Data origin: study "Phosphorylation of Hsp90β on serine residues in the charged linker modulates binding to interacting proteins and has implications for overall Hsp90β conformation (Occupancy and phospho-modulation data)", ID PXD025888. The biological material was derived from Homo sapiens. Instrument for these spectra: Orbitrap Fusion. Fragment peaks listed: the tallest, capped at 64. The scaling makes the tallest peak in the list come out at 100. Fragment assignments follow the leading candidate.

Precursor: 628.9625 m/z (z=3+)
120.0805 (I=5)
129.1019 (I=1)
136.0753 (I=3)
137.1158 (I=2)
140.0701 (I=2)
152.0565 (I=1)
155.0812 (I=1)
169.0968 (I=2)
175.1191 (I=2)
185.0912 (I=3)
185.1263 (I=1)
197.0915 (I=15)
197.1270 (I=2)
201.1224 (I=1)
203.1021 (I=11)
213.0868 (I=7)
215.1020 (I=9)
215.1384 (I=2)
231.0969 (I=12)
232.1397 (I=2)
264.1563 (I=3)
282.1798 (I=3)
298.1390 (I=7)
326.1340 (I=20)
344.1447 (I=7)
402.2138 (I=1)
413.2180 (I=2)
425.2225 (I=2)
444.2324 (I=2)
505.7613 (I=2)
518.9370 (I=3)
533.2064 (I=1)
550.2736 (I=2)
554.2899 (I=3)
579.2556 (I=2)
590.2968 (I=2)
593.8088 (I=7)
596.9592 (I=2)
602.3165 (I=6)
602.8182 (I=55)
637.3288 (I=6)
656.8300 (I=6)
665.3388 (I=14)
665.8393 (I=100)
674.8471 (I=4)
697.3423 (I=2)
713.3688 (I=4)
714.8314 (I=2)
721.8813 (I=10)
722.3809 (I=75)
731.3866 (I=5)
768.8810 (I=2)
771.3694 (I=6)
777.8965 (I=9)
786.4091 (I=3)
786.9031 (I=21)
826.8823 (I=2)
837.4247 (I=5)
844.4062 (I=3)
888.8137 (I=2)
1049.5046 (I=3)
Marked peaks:
ion	m/z
y1	185.1263
y2	282.1798
y3	413.2180
y4	550.2736
y5	697.3423
y6	844.4062
y7^2	505.7613
y8^2	554.2899
y9^2	602.8182
y11^2	714.8314
y12^2	771.3694
b2	215.1020
b3	344.1447
y10-H3PO4^2	637.3288
y11-H3PO4^2	665.8393
y12-H3PO4^2	722.3809
y13-H3PO4^2	786.9031
y13-H2O^2	826.8823
y14-H3PO4^2	837.4247
b2-H2O	197.0915
b3-H2O	326.1340
int(TE-CO)	203.1021
int(TE-H2O)	213.0868
int(TE)	231.0969
immonium F	120.0805
Possible identities:
1. (ac)-ATEIGS(ph)PPR(+10)FFHMPR(+10) (99%)
Formula: C69[13C]12H122N15[15N]8O24PS; Precursor error: -0.0 ppm; Share of listed intensity explained: 75%; Taxon: Homo sapiens; Precursor neutral mass: 1883.866 Da; Stretches of unproven order: A1-T2, G5-S6